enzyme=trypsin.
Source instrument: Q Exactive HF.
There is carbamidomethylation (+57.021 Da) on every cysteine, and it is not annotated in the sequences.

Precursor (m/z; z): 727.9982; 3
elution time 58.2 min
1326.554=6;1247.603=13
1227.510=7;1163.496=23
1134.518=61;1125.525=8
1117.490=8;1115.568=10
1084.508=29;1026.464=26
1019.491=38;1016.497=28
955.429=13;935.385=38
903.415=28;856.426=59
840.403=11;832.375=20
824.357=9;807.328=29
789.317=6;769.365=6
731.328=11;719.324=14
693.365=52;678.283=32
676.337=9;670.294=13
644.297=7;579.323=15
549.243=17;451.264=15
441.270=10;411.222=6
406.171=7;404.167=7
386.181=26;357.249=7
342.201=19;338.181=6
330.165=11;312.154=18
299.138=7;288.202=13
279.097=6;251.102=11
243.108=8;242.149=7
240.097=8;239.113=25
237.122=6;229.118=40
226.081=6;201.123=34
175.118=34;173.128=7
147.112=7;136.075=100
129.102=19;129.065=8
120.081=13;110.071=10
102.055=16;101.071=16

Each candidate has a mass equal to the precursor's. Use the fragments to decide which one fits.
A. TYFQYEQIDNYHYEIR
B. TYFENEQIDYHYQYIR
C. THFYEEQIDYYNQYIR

C, that is, THFYEEQIDYYNQYIR.

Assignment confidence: secure, 99%
Peak labels: y1 (175.118), y2 (288.202), y3 (451.264), y4 (579.323), y5 (693.365), y6 (856.426), y7 (1019.491), y8 (1134.518), y9 (1247.603), b2 (239.113), b3 (386.181), b4 (549.243), b5 (678.283), b6 (807.328), b6²⁺ (404.167), b7 (935.385), b9 (1163.496), b10 (1326.554), y5-NH3 (676.337), y8-NH3 (1117.490), b6-H2O (789.317), internal-ID-CO (201.123), internal-ID (229.118), internal-QI (242.149), internal-NQ (243.108), internal-DY-CO (251.102), internal-DY (279.097), internal-YNQ (406.171), Imm-Q (101.071), Imm-E (102.055), Imm-H (110.071), Imm-F (120.081), Imm-Y (136.075)